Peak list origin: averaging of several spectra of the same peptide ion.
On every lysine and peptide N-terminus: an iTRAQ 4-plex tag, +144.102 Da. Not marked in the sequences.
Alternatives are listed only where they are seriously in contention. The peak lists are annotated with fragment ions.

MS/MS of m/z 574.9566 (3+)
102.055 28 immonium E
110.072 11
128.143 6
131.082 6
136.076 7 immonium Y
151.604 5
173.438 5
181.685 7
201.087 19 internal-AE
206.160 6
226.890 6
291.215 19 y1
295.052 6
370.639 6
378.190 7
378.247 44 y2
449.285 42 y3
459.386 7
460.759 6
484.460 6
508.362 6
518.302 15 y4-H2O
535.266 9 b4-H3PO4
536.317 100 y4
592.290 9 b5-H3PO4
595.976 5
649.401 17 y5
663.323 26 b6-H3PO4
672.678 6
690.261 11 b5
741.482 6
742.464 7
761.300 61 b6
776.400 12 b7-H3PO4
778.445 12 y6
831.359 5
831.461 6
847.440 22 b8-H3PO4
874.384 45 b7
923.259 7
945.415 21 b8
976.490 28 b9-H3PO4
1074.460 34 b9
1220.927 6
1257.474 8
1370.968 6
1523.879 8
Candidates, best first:
#1 TGS[Phospho]YGALAEISASK [65%]
#2 T[Phospho]GSYGALAEISASK [30%]
Localization is not certain.
Protein match: Protein phosphatase 1 regulatory subunit 12A (Ppp1r12a, Q9DBR7); Protein positions: 443-456

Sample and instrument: The sample comes from Mus musculus. Fragmentation technique: HCD.